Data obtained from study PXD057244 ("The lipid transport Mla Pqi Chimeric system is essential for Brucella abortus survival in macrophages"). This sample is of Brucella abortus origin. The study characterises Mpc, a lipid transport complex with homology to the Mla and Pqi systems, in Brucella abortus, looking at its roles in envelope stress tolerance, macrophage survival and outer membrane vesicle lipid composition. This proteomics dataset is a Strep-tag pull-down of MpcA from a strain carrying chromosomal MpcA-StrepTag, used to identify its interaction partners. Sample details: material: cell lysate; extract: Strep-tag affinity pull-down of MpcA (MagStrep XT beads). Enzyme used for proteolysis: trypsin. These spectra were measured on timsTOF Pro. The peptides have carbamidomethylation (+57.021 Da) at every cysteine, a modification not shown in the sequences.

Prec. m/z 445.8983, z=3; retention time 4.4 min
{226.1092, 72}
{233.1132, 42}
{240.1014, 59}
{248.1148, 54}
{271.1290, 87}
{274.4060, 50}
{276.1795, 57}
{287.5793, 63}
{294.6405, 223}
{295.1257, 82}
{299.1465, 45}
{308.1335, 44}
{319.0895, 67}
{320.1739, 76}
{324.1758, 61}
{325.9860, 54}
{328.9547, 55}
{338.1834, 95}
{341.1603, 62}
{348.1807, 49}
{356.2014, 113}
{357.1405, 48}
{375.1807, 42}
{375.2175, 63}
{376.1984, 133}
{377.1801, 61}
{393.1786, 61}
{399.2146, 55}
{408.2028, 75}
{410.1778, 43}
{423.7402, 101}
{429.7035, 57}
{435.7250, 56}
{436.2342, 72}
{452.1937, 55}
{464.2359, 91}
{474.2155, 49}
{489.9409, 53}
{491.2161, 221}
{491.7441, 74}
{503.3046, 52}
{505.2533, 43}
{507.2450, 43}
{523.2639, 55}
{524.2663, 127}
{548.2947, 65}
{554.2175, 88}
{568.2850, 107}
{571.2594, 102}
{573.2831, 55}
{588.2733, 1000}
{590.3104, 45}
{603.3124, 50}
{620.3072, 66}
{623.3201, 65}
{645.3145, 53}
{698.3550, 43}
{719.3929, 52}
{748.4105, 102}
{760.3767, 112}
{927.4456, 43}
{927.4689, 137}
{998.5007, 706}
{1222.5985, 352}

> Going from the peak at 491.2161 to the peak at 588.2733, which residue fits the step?
The interval measures 97.0572 and matches proline (P), residue mass 97.0528.

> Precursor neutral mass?
Applying (m/z − 1.00728) × 3 yields 1334.673 Da.

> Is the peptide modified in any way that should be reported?
No modifications to list.

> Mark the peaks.
y4 376.20, y5 491.22, y6 588.27, y6^2+ 294.64, y9^2+ 435.73, y10 927.47, y10^2+ 464.24, y11 998.50, y12^2+ 568.29, y13 1222.60, y13^3+ 408.20, b3 338.18, b6 523.26, b7 620.31, b8 748.41, y7-H2O 698.36, b3-H2O 320.17, b6-H2O 505.25, int(PDGS) 357.14

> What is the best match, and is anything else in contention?
ISHAGGPKPDGSGR [99%]